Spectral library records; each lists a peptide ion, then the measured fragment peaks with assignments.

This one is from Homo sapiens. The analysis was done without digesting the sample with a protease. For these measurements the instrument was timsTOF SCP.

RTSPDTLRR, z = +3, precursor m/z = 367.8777
273.184	13 y4 2+
273.681	22
284.169	12
302.679	10
310.195	11
313.799	10
320.658	12 b6-H2O 2+
326.217	14
331.221	15 y2
339.193	10
345.189	53 b3
350.822	17
353.536	36
362.203	19 p-NH3 3+
364.448	14
397.222	15
411.764	18
419.778	10
422.739	14 y7 2+
427.279	49 y3-NH3
429.781	13
450.258	17
451.504	14
458.770	11
463.779	14
476.800	16
485.283	15
488.771	18
500.803	12
504.280	11
522.290	38
528.326	14 y4-NH3
540.244	13 b5-NH3
557.269	243 b5
572.348	16
574.284	10
624.315	15
626.351	16
631.422	11
641.306	12
643.356	54 y5-NH3
651.179	10
658.309	13 b6
687.431	25
699.452	15
725.392	29
740.398	15 y6-NH3
840.595	15
919.494	16
927.498	66 b8
940.522	22
945.514	105 y8
955.538	29
988.652	27
1024.564	19
1057.626	25
1066.646	36
1083.591	67
1101.624	999 p
ID confidence: confident, 99%

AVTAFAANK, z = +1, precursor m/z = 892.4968
245.157	150
261.159	175 y2
282.145	103
297.196	169
320.161	136 int TAF
332.195	416 y3
343.202	218 b4
349.209	116
369.218	104
392.202	147
395.190	288
401.218	208
403.231	605 y4
405.178	107
412.196	144
429.199	336
439.244	121
444.223	304
462.269	153 a5
473.169	132
473.251	176
488.297	113
490.270	581 b5
507.315	137
515.268	355
516.286	169
524.330	104
526.280	206
533.277	420 y5-NH3
542.280	155
543.292	316 b6-H2O
550.298	593 y5
561.304	913 b6
563.308	103
567.304	109
569.305	173
571.287	188
588.320	166
612.316	134
614.325	105 b7-H2O
621.336	337 y6
629.306	108
632.343	380 b7
636.372	171
653.395	113
675.443	107
678.366	106
679.339	999
681.390	253
694.349	146
704.453	134
712.428	160
722.382	337 y7
732.383	139
746.385	258 b8
760.371	108
779.389	263
780.321	171
838.432	109
847.487	107
874.455	168
875.484	244
894.536	425
895.573	106
ID confidence: confident, 99%